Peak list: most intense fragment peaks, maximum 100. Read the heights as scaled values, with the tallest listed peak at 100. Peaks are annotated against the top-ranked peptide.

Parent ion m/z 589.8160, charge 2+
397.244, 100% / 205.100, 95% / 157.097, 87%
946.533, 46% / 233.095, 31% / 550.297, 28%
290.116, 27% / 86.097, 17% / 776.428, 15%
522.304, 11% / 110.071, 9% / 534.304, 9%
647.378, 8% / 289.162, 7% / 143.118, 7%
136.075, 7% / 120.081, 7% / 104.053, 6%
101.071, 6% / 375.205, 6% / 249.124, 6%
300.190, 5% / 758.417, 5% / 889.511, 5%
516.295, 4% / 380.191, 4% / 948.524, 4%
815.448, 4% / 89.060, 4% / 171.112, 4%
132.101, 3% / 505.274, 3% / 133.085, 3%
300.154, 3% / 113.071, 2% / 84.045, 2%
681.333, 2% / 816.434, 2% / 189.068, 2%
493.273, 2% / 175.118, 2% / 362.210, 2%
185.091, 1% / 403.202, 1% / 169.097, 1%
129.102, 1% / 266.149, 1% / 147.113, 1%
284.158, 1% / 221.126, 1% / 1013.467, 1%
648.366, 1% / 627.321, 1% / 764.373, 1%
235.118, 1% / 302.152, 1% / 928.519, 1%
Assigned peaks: 132.10 y1 +I, 300.19 y3 +PA, 397.24 y4 +P, 534.30 y5 +H, 776.43 y7 +EL, 889.51 y8 +I, 946.53 y9 +G, 233.10 b2 +TM, 290.12 b3 +G, 403.20 b4 +I, 758.42 y7-H2O, 928.52 y9-H2O, 627.32 b6-H2O, 764.37 b7-H2O, 205.10 a2, 375.21 a4, 143.12 internal-GI-CO, 169.10 internal-PA, 171.11 internal-GI, 189.07 internal-MG, 235.12 internal-HP, 266.15 internal-PPA, 300.15 internal-GIE, 302.15 internal-MGI, 380.19 internal-ELH, 493.27 internal-IELH, 84.05 E-H2O immonium, 86.10 L/I immonium, 104.05 M immonium, 110.07 H immonium
Shortlist:
#1 TMGIELHPPAI (confidence 99%)
PTMs: none; Molecular formula: C53H87N13O15S; Calculated mass: 1177.6165 Da; Mass error: +0.8 ppm; Bond coverage: 7 of 10; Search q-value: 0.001; Precursor neutral mass: 1177.617 Da; Specificity: one end was not made by the enzyme; Stretches of unproven order: T1-M2, E5-L6, P9-A10

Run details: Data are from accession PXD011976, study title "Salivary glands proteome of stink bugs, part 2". Species sampled: Nezara viridula. Conditions of this sample: material: salivary glands; sex and stage: mature female; extract: soluble protein extract, trypsin digest. Proteins were subjected to digestion with trypsin. Run on Q Exactive Plus.